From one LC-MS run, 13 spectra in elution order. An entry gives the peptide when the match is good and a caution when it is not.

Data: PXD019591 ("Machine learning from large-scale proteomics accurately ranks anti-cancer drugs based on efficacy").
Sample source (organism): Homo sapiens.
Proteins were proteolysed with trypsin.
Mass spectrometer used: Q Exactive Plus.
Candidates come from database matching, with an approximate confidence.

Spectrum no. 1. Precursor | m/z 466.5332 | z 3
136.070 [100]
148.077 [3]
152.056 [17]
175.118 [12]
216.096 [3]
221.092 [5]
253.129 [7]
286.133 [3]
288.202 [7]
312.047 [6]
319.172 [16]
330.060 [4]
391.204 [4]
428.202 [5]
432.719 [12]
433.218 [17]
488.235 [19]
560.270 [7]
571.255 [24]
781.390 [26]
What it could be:
1) YGSQT(ph)PLHDGSR [75%]
Ion assignments:
- 175.12: y1
- 221.09: b2
- 286.13: y5 2+
- 319.17: y3
- 391.20: y7 2+
- 432.72: y8-H3PO4 2+
- 571.26: y5
- 781.39: y7

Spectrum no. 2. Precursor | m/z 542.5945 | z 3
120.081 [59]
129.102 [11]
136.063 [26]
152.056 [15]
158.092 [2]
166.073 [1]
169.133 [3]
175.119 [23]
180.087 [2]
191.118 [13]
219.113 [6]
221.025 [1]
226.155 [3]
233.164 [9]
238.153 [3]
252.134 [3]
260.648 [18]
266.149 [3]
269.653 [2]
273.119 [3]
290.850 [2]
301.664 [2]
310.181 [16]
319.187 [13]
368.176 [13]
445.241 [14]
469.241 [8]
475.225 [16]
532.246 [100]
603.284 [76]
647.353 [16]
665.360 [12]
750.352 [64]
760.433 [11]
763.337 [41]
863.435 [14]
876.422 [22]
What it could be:
1) KPSSS(ph)PVIFAGGQDR [60%]
2) KPSS(ph)SPVIFAGGQDR [20%]
3) KPS(ph)SSPVIFAGGQDR [15%]
The fragments leave the site open.
Taxon: Homo sapiens
Ion assignments, taking the likeliest candidate:
- 120.08: F immonium
- 158.09: y1-NH3
- 175.12: y1
- 191.12: internal FA-CO
- 219.11: internal FA
- 226.16: b2
- 273.12: y2-NH3
- 469.24: b5-H3PO4
- 475.23: y4
- 532.25: y5
- 603.28: y6
- 665.36: b7-H3PO4
- 750.35: y7
- 763.34: b7
- 863.44: y8
- 876.42: b8

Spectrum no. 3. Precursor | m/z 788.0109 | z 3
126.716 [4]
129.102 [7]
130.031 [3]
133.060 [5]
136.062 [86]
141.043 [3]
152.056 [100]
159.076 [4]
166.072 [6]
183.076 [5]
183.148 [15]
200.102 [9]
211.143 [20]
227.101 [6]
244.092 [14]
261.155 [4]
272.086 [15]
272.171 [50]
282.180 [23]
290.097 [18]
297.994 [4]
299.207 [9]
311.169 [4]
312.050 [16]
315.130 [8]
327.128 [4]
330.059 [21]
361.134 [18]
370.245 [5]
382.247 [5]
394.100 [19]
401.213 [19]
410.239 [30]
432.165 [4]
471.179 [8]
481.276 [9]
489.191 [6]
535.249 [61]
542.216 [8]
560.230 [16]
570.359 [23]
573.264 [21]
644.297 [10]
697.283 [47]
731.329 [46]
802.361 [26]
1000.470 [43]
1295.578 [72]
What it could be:
1) SSDAQAPLAQPES(ph)PTASAGDEPR [99%]
Modifications: phosphorylation on S13 | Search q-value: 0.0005 | Taxon: Homo sapiens | Cleavage: one end was not made by the enzyme
Ion assignments:
- 159.08: internal AS
- 183.15: internal PL-CO
- 200.10: internal AQ
- 211.14: internal PL
- 227.10: internal PE
- 244.09: internal AGD
- 272.09: b3-H2O
- 272.17: y2
- 282.18: internal APL
- 290.10: b3
- 315.13: internal DAQ
- 361.13: b4
- 394.10: internal PES(ph)
- 401.21: y3
- 410.24: internal QAPL
- 471.18: b5-H2O
- 489.19: b5
- 535.25: y11-H3PO4 2+
- 542.22: b6-H2O
- 560.23: b6
- 573.26: y5
- 644.30: y6
- 697.28: y13 2+
- 731.33: y7
- 802.36: y8
- 1000.47: y10
- 1295.58: y13-H3PO4

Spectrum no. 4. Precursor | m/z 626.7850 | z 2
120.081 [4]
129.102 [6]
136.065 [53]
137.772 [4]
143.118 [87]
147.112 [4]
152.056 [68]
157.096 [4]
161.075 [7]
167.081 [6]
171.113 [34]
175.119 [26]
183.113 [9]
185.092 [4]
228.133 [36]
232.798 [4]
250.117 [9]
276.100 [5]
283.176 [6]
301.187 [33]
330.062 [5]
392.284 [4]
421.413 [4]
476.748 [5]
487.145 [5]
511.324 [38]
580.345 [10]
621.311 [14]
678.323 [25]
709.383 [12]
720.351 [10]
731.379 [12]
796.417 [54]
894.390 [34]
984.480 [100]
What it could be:
1) AVGMSES(ph)PIGPK [99%]
Modifications: phosphorylation on S7 | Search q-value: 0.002 | Taxon: Homo sapiens | Cleavage: one end was not made by the enzyme
Ion assignments:
- 129.10: y1-H2O
- 143.12: a2
- 147.11: y1
- 157.10: internal VG
- 171.11: b2
- 228.13: b3
- 276.10: internal GMS
- 283.18: y3-H2O
- 301.19: y3
- 511.32: y5
- 580.35: y6-H3PO4
- 678.32: y6
- 709.38: y7-H3PO4
- 796.42: y8-H3PO4
- 894.39: y8
- 984.48: y10-H3PO4

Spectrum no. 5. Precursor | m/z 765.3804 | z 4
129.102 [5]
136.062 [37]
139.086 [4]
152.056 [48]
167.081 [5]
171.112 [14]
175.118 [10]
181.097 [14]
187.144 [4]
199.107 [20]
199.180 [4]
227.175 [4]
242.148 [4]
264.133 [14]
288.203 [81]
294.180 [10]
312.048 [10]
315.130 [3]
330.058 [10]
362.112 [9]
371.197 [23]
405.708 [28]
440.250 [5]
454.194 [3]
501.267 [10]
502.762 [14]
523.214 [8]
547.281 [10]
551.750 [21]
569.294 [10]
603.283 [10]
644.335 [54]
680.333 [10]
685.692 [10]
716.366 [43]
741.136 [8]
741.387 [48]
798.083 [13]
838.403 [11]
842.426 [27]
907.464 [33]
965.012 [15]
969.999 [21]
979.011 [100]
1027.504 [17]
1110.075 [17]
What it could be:
1) PTLQEGPGLQQKPRPEAEPPS(ph)PPSGDLR [90%]
Modifications: phosphorylation on S21 | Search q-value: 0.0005 | Taxon: Homo sapiens
Ion assignments:
- 171.11: a2
- 175.12: y1
- 181.10: b2-H2O
- 199.11: b2
- 242.15: internal LQ
- 288.20: y2
- 294.18: b3-H2O
- 315.13: internal QEG
- 362.11: internal PPS(ph)
- 371.20: y7 2+
- 405.71: y8-H3PO4 2+
- 440.25: b4
- 454.19: internal PPSGD
- 502.76: y10-H3PO4 2+
- 547.28: y5
- 551.75: y10 2+
- 569.29: b5
- 644.34: y6
- 680.33: internal PRPEAE
- 741.39: y7
- 842.43: y16-H3PO4 2+
- 907.46: y9-H3PO4
- 970.00: b18-H2O 2+
- 979.01: b18 2+

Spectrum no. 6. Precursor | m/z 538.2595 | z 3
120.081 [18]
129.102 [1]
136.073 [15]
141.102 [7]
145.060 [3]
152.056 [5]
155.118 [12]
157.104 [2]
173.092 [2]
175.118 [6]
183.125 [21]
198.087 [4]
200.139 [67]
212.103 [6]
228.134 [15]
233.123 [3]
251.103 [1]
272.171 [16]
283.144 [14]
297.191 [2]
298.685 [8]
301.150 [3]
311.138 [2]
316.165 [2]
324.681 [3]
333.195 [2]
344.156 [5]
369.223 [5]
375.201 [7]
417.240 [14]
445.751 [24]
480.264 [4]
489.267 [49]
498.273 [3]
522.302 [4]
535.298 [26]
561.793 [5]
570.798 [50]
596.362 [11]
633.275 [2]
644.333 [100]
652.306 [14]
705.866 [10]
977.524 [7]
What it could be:
1) NIFYSGPAS(ph)PARPR [70%]
Ion assignments:
- 120.08: F immonium
- 136.07: Y immonium
- 145.06: internal SG
- 175.12: y1
- 200.14: a2
- 228.13: b2
- 251.10: internal YS
- 272.17: y2
- 283.14: internal FY-CO
- 298.69: y5 2+
- 311.14: internal FY
- 333.20: y6-H3PO4 2+
- 375.20: b3
- 417.24: y8-H3PO4 2+
- 445.75: y9-H3PO4 2+
- 489.27: y10-H3PO4 2+
- 570.80: y11-H3PO4 2+
- 596.36: y5
- 644.33: y12-H3PO4 2+
- 977.52: y10-H3PO4

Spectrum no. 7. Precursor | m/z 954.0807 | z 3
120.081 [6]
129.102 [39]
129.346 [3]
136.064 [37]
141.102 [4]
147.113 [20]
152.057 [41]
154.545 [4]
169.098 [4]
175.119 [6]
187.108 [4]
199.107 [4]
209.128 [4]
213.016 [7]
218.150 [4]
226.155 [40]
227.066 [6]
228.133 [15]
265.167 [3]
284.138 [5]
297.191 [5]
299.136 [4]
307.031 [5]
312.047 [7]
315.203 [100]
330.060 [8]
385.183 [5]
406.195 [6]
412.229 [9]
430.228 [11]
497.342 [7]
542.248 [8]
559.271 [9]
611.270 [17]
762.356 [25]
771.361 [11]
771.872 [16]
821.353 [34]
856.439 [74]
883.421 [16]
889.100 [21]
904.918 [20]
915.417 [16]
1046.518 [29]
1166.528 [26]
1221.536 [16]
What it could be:
1) KPWT(ph)C(cam)FPKPSN(deam)SQPT(ph)SPSLEDPAK [70%]
2) KPWT(ph)C(cam)FPKPSNSQ(deam)PT(ph)SPSLEDPAK [20%]
Taxon: Homo sapiens
Ion assignments, taking the likeliest candidate:
- 120.08: F immonium
- 129.10: y1-H2O
- 141.10: internal PA-CO
- 147.11: y1
- 169.10: internal PA
- 209.13: b2-NH3
- 218.15: y2
- 226.16: b2
- 284.14: internal PW
- 297.19: y3-H2O
- 315.20: y3
- 412.23: b3
- 430.23: y4
- 542.25: y5-NH3
- 559.27: y5
- 611.27: y11 2+
- 771.36: b13-H3PO4 2+
- 856.44: y8
- 1221.54: y11

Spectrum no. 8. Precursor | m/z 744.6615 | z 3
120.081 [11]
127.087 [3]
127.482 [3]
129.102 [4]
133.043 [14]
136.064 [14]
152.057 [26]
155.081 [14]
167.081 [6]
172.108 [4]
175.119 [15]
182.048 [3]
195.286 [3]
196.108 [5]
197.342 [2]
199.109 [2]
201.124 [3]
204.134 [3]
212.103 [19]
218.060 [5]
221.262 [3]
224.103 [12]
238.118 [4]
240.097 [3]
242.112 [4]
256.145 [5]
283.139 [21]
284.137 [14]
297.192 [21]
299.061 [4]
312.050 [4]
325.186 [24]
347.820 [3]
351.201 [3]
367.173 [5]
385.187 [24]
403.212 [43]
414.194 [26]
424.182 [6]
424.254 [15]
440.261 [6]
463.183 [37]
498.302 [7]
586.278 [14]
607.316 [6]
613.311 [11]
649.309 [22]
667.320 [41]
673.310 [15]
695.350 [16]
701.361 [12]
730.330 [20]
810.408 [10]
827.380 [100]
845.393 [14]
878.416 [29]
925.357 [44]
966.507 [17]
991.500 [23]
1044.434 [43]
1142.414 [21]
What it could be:
1) PWTPGQPGGLVGC(cam)PGSGGS(ph)PMR [98%]
Modifications: carbamidomethylation on C13 and phosphorylation on S19 | Taxon: Homo sapiens
Ion assignments:
- 127.09: internal PG-CO
- 133.04: C(cam) immonium
- 155.08: internal PG
- 175.12: y1
- 199.11: internal TP
- 212.10: internal PGG
- 218.06: internal GC(cam)
- 224.10: internal PGS-H2O
- 242.11: internal PGS
- 256.15: a2
- 283.14: internal PGQ
- 284.14: b2
- 325.19: internal PGGL
- 367.17: b3-H2O
- 385.19: b3
- 403.21: y3
- 414.19: y9-H3PO4 2+
- 424.25: internal PGGLV
- 463.18: y9 2+
- 586.28: y6-H3PO4
- 649.31: b6-H2O
- 667.32: b6
- 673.31: y7-H3PO4
- 730.33: y8-H3PO4
- 827.38: y9-H3PO4
- 878.42: b9
- 925.36: y9
- 991.50: b10
- 1044.43: y11-H3PO4
- 1142.41: y11

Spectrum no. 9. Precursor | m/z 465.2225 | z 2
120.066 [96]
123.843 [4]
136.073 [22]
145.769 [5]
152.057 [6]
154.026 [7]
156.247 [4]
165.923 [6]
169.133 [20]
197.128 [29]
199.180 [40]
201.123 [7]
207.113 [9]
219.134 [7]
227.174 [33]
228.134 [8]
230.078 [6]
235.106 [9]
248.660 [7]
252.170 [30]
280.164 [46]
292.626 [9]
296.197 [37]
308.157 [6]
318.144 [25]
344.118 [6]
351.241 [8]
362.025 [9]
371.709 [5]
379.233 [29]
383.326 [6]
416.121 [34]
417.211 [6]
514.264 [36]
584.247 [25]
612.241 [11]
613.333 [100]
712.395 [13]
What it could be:
1) AYT(ph)PVVVT [99%]
Modifications: phosphorylation on T3 | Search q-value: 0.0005 | Cleavage: one end was not made by the enzyme
Ion assignments:
- 120.07: y1
- 136.07: Y immonium
- 169.13: internal PV-CO
- 197.13: internal PV
- 201.12: y2-H2O
- 207.11: a2
- 219.13: y2
- 235.11: b2
- 296.20: internal PVV
- 318.14: b3-H3PO4
- 416.12: b3
- 514.26: b5-H3PO4
- 584.25: a5
- 612.24: b5
- 613.33: b6-H3PO4
- 712.40: b7-H3PO4

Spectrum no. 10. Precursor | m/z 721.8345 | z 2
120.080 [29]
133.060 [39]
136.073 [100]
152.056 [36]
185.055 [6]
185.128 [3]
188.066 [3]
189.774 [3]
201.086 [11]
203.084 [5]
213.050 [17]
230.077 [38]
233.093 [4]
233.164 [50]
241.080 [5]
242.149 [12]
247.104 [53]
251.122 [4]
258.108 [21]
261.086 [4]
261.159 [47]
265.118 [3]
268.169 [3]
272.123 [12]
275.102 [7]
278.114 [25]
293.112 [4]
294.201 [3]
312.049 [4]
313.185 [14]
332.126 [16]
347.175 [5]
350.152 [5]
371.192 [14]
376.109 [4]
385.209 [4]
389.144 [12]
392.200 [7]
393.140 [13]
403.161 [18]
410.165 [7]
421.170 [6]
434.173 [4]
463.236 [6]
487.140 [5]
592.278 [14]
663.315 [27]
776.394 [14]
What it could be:
1) LFMAQ(deam)ALQEYNN [99%]
Modifications: deamidation on Q5 | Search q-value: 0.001 | Taxon: Homo sapiens
Ion assignments:
- 120.08: F immonium
- 133.06: y1
- 136.07: Y immonium
- 185.13: internal AL
- 201.09: internal AQ(deam)
- 203.08: internal MA
- 230.08: y2-NH3
- 233.16: a2
- 242.15: internal LQ
- 247.10: y2
- 258.11: internal QE
- 261.16: b2
- 265.12: internal EY-CO
- 272.12: internal AQ(deam)A
- 275.10: internal EY-H2O
- 278.11: internal YN
- 293.11: internal EY
- 313.19: internal ALQ
- 332.13: internal MAQ(deam)
- 350.15: internal FMA
- 371.19: internal LQE
- 385.21: internal AQ(deam)AL
- 392.20: b3
- 393.14: y3-NH3
- 403.16: internal MAQ(deam)A
- 410.17: y3
- 421.17: internal QEY
- 463.24: b4
- 592.28: b5
- 663.32: b6
- 776.39: b7

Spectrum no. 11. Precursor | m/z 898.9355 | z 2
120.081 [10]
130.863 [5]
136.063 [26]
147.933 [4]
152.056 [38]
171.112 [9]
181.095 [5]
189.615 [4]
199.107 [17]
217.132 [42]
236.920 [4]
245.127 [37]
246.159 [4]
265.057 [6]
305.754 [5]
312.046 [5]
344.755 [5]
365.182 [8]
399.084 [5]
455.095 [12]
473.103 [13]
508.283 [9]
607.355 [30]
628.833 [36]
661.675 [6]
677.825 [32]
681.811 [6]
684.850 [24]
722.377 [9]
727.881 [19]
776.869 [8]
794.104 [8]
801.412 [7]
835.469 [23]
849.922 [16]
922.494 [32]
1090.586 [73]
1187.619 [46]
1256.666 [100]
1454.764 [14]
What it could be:
1) PFPTPS(ph)PASLDVYVAR [99%]
Modifications: phosphorylation on S6 | Taxon: Homo sapiens
Ion assignments:
- 120.08: F immonium
- 171.11: internal VA
- 181.10: internal PT-H2O
- 199.11: internal PT
- 217.13: a2
- 245.13: b2
- 246.16: y2
- 265.06: internal PS(ph)
- 508.28: y4
- 607.36: y5
- 628.83: y12-H3PO4 2+
- 677.83: y12 2+
- 722.38: y6
- 727.88: y14-H3PO4 2+
- 776.87: y14 2+
- 801.41: y15-H3PO4 2+
- 835.47: y7
- 922.49: y8
- 1090.59: y10
- 1256.67: y12-H3PO4
- 1454.76: y14-H3PO4

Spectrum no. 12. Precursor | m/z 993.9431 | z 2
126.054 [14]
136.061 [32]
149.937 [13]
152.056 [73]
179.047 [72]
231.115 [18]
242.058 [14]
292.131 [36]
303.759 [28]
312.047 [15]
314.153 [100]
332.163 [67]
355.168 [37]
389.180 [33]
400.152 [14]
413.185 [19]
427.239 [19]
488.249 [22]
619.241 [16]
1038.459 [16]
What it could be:
1) VMTIPYQPM(ox)PASS(ph)PVIC(cam) [60%]
2) VMTIPYQPM(ox)PAS(ph)SPVIC(cam) [15%]
3) VMTIPY(ph)QPM(ox)PASSPVIC(cam) [10%]
The fragments leave the site open.
Taxon: Homo sapiens
Ion assignments, taking the likeliest candidate:
- 179.05: y1
- 231.12: b2
- 292.13: y2
- 314.15: b3-H2O
- 332.16: b3
- 389.18: internal PYQ
- 413.19: internal PM(ox)PA
- 427.24: b4-H2O
- 488.25: y4
- 619.24: internal PASS(ph)PV

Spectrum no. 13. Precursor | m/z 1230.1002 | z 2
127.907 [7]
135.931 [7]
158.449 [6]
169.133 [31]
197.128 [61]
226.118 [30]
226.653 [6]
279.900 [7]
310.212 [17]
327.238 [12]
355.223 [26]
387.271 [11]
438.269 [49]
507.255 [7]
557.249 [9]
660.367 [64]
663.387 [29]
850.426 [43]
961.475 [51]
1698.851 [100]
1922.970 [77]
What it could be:
1) PVLQPQPGSLNS(ph)SIWDGSEVLR [40%]
2) PVLQPQPGSLNSS(ph)IWDGSEVLR [30%]
3) PVLQPQPGS(ph)LNSSIWDGSEVLR [20%]
The fragments leave the site open.
Taxon: Homo sapiens
Ion assignments, taking the likeliest candidate:
- 169.13: a2
- 197.13: b2
- 226.12: internal QP
- 310.21: b3
- 387.27: y3
- 438.27: b4
- 660.37: y6
- 663.39: b6
- 961.48: y8
- 1698.85: y16-H3PO4